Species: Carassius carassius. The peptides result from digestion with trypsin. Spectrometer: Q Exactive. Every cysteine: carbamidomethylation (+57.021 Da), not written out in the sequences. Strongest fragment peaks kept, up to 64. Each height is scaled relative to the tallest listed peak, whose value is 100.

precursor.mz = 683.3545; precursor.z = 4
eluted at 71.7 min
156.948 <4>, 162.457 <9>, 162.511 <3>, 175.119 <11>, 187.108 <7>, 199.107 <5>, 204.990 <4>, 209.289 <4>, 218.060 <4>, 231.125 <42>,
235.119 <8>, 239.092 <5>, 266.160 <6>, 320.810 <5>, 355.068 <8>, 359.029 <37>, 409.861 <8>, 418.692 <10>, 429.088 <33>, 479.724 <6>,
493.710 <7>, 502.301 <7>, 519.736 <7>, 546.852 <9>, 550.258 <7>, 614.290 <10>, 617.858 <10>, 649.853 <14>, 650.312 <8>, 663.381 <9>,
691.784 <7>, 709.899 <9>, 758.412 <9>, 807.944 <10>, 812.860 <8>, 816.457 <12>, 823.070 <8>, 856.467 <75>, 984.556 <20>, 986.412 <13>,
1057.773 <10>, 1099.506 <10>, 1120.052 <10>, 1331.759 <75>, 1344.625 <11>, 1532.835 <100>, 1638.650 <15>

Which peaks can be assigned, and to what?
- 175.119: y1
- 502.301: y4
- 856.467: y7
- 984.556: y8
- 617.858: y10++
- 1331.759: y11
- 709.899: y12++
- 1532.835: y13
- 816.457: y14++
- 266.160: b2
- 986.412: b8
- 493.710: b8++
- 1099.506: b9
- 550.258: b9++
- 758.412: y13-NH3++
- 807.944: y14-NH3++
- 218.060: CG internal
- 235.119: HP internal

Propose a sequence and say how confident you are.
KHPECGYNLVNSPHLKPAWVLDR 0.99